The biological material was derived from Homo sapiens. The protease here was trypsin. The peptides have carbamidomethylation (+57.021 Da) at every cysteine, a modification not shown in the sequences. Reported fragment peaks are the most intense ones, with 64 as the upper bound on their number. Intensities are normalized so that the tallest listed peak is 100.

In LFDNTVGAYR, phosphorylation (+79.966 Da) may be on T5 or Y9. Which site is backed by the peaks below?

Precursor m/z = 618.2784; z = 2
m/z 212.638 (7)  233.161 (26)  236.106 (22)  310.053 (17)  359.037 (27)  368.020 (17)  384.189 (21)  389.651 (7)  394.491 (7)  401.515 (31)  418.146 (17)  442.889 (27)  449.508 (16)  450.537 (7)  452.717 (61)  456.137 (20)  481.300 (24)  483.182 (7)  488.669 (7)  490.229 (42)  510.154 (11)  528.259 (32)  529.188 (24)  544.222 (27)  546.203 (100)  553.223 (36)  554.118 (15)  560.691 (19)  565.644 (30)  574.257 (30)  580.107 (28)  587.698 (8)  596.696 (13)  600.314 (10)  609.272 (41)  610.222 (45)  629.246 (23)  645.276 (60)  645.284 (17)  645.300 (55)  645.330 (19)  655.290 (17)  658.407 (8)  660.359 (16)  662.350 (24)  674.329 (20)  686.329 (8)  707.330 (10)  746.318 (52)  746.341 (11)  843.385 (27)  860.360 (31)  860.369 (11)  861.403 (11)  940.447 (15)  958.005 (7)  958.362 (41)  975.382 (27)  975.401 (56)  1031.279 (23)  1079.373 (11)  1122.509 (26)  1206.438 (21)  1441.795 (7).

The evidence from y2 at 418.146, y4 at 546.203 and y5 at 645.276 fits Y9 and not T5. Modified at Y9: LFDNTVGAY[Phospho]R.

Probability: 99%
Annotation: 233.161: a2, 418.146: y2, 490.229: b4, 529.188: y4-NH3, 546.203: y4, 553.223: y9-NH3^2, 574.257: b5-NH3, 609.272: parent-H2O^2, 645.276: y5, 746.318: y6, 860.369: y7, 958.362: y8-NH3, 975.401: y8